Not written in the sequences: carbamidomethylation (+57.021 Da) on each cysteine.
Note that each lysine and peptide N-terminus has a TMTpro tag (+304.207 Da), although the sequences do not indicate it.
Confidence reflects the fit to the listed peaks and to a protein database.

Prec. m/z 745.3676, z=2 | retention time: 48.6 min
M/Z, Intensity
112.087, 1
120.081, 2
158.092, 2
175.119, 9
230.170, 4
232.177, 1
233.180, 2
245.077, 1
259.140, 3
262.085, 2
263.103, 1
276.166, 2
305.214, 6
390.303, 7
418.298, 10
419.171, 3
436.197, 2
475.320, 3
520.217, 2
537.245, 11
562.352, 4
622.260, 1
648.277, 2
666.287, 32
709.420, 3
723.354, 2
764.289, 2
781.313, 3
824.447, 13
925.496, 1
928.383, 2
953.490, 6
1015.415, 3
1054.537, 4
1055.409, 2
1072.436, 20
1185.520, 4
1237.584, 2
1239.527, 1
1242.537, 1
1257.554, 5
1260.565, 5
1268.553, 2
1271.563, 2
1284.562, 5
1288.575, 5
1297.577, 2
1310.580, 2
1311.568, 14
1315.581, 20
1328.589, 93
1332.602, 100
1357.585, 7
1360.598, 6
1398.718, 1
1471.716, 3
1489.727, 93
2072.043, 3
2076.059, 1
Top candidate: IGSFDETCTR
P(correct): 99%
Molecular formula: C56[13C]7H101N15[15N]2O22S | Monoisotopic mass: 1488.7203 Da | Precursor mass error: +0.2 ppm | Bonds covered: 9 of 9 | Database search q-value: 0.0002 | Organism: Rattus norvegicus | Order not fixed by the main ion series: none
Fragment assignments:
m/z 112.087: imm R-NH3
m/z 120.081: imm F
m/z 158.092: y1-NH3
m/z 175.119: y1
m/z 259.140: y2-NH3
m/z 276.166: y2
m/z 305.214: whole tag
m/z 390.303: a1
m/z 418.298: b1
m/z 419.171: y3-NH3
m/z 436.197: y3
m/z 475.320: b2
m/z 520.217: y4-NH3
m/z 537.245: y4
m/z 562.352: b3
m/z 648.277: y5-H2O
m/z 666.287: y5
m/z 709.420: b4
m/z 764.289: y6-NH3
m/z 781.313: y6
m/z 824.447: b5
m/z 925.496: a6
m/z 928.383: y7
m/z 953.490: b6
m/z 1015.415: y8
m/z 1054.537: b7
m/z 1055.409: y9-NH3
m/z 1072.436: y9
m/z 1489.727: parent

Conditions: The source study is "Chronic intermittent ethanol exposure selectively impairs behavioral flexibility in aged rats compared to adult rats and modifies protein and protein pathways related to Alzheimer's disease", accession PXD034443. The sample was obtained from Rattus norvegicus. The sample: material: hippocampus; time: aged (70 weeks old at start); tmt mix: ethanol gavage and water gavage rats; fraction: 21. Protease for the digest: trypsin. Data were collected on Q Exactive HF.